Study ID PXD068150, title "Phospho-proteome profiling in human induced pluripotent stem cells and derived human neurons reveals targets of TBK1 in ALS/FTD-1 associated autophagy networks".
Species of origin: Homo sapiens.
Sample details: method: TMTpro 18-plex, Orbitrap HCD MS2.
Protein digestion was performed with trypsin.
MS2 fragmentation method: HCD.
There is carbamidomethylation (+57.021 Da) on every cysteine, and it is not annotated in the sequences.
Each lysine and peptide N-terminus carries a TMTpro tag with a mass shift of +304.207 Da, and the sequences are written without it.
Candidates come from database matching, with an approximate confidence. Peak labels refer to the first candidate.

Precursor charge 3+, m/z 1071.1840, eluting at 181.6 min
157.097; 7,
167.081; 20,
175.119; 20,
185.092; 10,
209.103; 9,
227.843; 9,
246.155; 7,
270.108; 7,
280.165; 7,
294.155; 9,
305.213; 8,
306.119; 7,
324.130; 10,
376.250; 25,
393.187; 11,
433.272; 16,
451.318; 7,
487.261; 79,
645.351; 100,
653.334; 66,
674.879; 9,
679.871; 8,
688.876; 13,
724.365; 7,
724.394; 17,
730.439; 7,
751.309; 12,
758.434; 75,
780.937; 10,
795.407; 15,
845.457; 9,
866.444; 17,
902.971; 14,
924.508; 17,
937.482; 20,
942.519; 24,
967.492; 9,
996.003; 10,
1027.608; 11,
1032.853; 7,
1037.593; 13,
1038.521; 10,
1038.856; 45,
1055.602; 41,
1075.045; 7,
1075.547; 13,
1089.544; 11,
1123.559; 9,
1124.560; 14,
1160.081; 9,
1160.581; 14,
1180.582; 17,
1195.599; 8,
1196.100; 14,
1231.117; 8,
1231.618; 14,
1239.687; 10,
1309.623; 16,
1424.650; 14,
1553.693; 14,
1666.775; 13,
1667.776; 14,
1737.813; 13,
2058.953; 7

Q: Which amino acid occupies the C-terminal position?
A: R = arginine.

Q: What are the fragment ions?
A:
ion	m/z
y1	175.12
y2	246.16
y5	487.26
y7	751.31
b1	376.25
b2	433.27
b4	645.35
b5	758.43
b7	942.52
b8	1055.60
b10	1239.69
b11²⁺	688.88
b12²⁺	724.39
b13²⁺	780.94
b14²⁺	845.46
b15²⁺	902.97
b16²⁺	967.49
b17²⁺	996.00
b19²⁺	1124.56
b20²⁺	1160.08
b21²⁺	1195.60
b22²⁺	1231.12
y7-H3PO4	653.33
y8-H3PO4	724.37
y9-H3PO4	795.41
y10-H3PO4	866.44
y11-H3PO4	937.48
y12-H3PO4	1123.56
y13-H3PO4	1180.58
y14-H3PO4	1309.62
y15-H3PO4	1424.65
y16-H3PO4	1553.69
y17-H3PO4	1666.78
y18-H3PO4	1737.81
y21-H3PO4	2058.95
b7-H2O	924.51
b8-H2O	1037.59
b11-H2O²⁺	679.87
a5	730.44
a8	1027.61
precursor-H3PO4³⁺	1038.52
PS-CO internal	157.10
PS-H2O internal	167.08
PS internal	185.09
HA internal	209.10
GPD internal	270.11
PSHA internal	393.19
intact tag	305.21
b20²⁺ 13C	1160.58
b21²⁺ 13C	1196.10
b22²⁺ 13C	1231.62
y17-H3PO4 13C	1667.78

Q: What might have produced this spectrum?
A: AGPDLPSLPSHALEDEGWAAAAPS[+79.9663]PGSAR
Confidence: very strong